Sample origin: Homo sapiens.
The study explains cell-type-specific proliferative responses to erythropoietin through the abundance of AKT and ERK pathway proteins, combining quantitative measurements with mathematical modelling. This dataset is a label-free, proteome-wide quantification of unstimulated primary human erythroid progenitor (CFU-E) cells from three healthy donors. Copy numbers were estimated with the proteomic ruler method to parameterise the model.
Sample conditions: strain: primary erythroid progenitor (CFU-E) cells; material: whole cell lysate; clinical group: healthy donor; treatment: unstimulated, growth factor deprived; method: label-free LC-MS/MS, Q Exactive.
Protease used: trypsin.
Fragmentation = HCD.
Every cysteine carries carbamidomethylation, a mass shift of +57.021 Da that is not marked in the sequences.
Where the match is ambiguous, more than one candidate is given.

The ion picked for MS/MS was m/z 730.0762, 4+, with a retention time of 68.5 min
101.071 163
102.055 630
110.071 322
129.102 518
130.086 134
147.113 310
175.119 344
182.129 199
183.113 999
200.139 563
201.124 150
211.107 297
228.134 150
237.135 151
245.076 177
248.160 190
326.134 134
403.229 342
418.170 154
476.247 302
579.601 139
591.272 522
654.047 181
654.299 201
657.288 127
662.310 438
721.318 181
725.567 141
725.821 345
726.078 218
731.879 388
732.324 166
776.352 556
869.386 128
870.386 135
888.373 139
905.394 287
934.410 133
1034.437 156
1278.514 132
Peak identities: 147.11 (y1), 248.16 (y2), 476.25 (y4), 591.27 (y5), 662.31 (y6), 776.35 (y7), 905.39 (y8), 1034.44 (y9), 1278.51 (y11), 228.13 (b2), 129.10 (y1-H2O), 130.09 (y1-NH3), 888.37 (y8-NH3), 211.11 (b2-NH3), 326.13 (b3-NH3), 418.17 (b8-H2O++), 869.39 (b16-NH3++), 101.07 (a1), 200.14 (a2), 725.57 (precursor-H2O++++), 725.82 (precursor-NH3++++), 237.14 (internal-HV), 245.08 (internal-DE), 102.06 (E immonium), 110.07 (H immonium), 726.08 (precursor-NH3++++ isotope)
Leading candidate: QVDGDNSHVEM[Oxidation]KLAVDEEENADNNTK - 90%
Calculated monoisotopic mass: 2916.2679 Da
Share of listed intensity explained: 66%
Backbone bonds with an ion: 10 of 25